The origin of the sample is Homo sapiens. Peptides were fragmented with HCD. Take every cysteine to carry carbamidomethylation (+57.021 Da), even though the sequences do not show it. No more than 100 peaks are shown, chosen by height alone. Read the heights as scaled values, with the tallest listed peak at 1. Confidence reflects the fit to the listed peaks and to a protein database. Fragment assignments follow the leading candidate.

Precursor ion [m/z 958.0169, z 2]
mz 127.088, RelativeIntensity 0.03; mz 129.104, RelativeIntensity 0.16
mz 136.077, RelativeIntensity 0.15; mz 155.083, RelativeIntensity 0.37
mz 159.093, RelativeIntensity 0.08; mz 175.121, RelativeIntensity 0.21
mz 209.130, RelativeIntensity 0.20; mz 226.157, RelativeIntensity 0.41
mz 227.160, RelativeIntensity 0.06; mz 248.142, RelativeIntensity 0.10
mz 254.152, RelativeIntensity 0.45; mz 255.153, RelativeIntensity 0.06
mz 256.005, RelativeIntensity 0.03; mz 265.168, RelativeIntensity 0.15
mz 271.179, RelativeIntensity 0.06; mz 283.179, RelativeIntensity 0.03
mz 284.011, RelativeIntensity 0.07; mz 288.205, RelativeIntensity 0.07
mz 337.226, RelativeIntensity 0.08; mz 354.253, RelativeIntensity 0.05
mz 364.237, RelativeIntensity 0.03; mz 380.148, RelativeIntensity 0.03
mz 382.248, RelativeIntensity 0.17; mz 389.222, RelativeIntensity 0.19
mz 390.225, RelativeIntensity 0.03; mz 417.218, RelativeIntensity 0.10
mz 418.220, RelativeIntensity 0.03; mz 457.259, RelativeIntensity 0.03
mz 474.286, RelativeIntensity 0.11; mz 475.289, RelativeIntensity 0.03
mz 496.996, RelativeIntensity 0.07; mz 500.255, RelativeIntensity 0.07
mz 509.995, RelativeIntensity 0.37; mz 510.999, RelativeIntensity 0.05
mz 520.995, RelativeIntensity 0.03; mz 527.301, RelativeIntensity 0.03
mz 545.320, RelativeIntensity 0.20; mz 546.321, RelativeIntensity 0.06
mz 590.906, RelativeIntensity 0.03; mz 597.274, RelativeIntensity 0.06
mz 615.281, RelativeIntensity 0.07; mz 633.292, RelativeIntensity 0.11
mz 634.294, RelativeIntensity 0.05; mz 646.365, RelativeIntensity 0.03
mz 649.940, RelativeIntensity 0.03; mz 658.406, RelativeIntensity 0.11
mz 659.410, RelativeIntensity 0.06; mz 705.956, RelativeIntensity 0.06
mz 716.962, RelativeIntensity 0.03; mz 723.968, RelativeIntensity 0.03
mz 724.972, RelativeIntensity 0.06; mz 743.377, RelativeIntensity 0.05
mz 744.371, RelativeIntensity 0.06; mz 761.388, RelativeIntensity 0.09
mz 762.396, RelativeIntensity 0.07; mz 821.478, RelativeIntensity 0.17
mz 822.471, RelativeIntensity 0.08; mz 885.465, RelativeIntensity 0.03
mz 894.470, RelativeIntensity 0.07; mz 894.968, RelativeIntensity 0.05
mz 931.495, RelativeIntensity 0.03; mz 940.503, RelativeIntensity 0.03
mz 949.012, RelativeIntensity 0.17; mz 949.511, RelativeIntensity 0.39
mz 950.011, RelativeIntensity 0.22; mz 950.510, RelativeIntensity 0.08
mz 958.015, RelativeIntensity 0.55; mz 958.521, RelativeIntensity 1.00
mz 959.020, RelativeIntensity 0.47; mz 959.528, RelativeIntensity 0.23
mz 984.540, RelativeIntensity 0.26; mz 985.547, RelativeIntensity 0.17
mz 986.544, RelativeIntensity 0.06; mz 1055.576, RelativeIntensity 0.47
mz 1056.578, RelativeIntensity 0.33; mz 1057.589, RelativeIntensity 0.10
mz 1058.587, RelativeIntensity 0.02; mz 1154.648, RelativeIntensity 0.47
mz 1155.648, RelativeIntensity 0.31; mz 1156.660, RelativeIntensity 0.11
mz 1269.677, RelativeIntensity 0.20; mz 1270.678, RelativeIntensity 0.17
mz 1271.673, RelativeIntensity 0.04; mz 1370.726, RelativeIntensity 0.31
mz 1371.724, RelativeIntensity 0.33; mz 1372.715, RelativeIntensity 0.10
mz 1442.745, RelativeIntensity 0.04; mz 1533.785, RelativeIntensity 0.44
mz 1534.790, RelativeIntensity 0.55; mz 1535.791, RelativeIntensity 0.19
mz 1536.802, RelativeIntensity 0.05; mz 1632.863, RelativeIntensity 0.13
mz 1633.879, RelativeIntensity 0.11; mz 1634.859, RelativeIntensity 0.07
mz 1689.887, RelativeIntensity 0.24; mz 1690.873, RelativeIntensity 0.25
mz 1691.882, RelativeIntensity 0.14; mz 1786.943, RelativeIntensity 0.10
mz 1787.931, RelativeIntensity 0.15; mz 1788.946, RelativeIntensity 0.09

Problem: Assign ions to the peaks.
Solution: 127.088 int(PG-28) | 136.077 imm. Y | 155.083 int(PG) | 159.093 imm. W | 175.121 y1 | 209.130 b2-17 | 226.157 b2 | 227.160 b2 M+1 | 254.152 int(PGV) | 255.153 int(PGV) M+1 | 265.168 b3-18 | 271.179 y2-17 | 283.179 b3 | 288.205 y2 | 354.253 a4 | 364.237 b4-18 | 380.148 int(YTD) | 382.248 b4 | 417.218 int(PGVY) | 418.220 int(PGVY) M+1 | 457.259 y3-17 | 474.286 y3 | 475.289 y3 M+1 | 527.301 b5-18 | 545.320 y4 | 546.321 y4 M+1 | 633.292 int(PGVYTD) | 634.294 int(PGVYTD) M+1 | 646.365 b6 | 658.406 y5 | 659.410 y5 M+1 | 743.377 b7-18 | 744.371 b7-17 | 761.388 b7 | 762.396 b7 M+1 | 821.478 y6 | 885.465 y15-17^2+ | 931.495 b9 | 949.012 prec-18^2+ | 949.511 prec-17^2+ | 950.011 prec-17^2+ M+1 | 950.510 prec-17^2+ M+2 | 958.015 prec^2+ | 958.521 prec^2+ M+1 | 959.020 prec^2+ M+2 | 959.528 prec^2+ M+3 | 984.540 y7 | 985.547 y7 M+1 | 986.544 y7 M+2 | 1055.576 y8 | 1056.578 y8 M+1 | 1057.589 y8 M+2 | 1058.587 y8 M+3 | 1154.648 y9 | 1155.648 y9 M+1 | 1156.660 y9 M+2 | 1269.677 y10 | 1270.678 y10 M+1 | 1271.673 y10 M+2 | 1370.726 b12 | 1371.724 b12 M+1 | 1533.785 y12 | 1534.790 y12 M+1 | 1535.791 y12 M+2 | 1536.802 y12 M+3 | 1632.863 y13 | 1633.879 y13 M+1 | 1689.887 y14 | 1786.943 y15

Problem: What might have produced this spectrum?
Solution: KPGVYTDVAYYLAWIR
Confidence: 0.99

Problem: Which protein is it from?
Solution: Coagulation factor XII (F12, P00748), residues 595 to 610.

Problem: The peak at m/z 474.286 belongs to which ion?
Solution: m/z 474.286 is due to y3, that is, the last 3 residues (WIR), charge 1+.

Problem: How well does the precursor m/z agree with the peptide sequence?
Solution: The theoretical m/z is 958.0093, which gives an error of +8.0 ppm.

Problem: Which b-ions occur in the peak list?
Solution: b2, b3, b4, b6, b7, b9 and b12.